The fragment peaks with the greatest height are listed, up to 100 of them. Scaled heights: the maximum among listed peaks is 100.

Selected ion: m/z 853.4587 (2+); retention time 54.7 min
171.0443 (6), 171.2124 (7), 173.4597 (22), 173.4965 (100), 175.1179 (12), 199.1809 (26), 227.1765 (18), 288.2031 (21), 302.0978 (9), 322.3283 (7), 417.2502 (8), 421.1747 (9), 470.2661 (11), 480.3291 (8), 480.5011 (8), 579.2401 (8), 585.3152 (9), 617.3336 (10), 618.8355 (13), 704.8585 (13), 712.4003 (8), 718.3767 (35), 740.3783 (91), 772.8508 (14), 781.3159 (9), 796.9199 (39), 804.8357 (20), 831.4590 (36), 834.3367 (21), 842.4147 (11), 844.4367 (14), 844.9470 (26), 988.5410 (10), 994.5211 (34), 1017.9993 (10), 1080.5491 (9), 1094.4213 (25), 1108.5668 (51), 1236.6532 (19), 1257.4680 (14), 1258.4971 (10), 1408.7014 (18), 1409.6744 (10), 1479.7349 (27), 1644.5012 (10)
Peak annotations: y(1) +R = 175.1179 | y(2) +L = 288.2031 | y(3) +E = 417.2502 | y(5) +AE = 617.3336 | y(6) +T = 718.3767 | y(7) +I = 831.4590 | y(8) +Y = 994.5211 | y(9) +N = 1108.5668 | y(10) +K = 1236.6532 | y(10)²⁺ = 618.8355 | y(12) +GD = 1408.7014 | y(12)²⁺ = 704.8585 | y(13) +A = 1479.7349 | y(13)²⁺ = 740.3783 | y(14)²⁺ +L = 796.9199 | b(2) +IL = 227.1765 | b(5) +AGD = 470.2661 | b(7) +KN = 712.4003 | b(9) +YI = 988.5410 | a(2) = 199.1809 | prec-NH3²⁺ = 844.9470
Hits:
#1 ILAGDKNYITAEELR	firm, 99%
Modifications: none | Formula: C75H124N20O25 | Calculated monoisotopic mass: 1704.9046 Da | Bond coverage: 12 of 14 | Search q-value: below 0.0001 | Precursor neutral mass: 1704.903 Da

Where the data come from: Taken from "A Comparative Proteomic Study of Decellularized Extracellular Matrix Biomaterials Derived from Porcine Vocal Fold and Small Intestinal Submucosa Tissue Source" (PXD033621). Taxonomy: Sus scrofa. Sample conditions: material: vocal fold; treatment: decellularized. The peptides come from proteins digested with trypsin. Instrument | Orbitrap Fusion.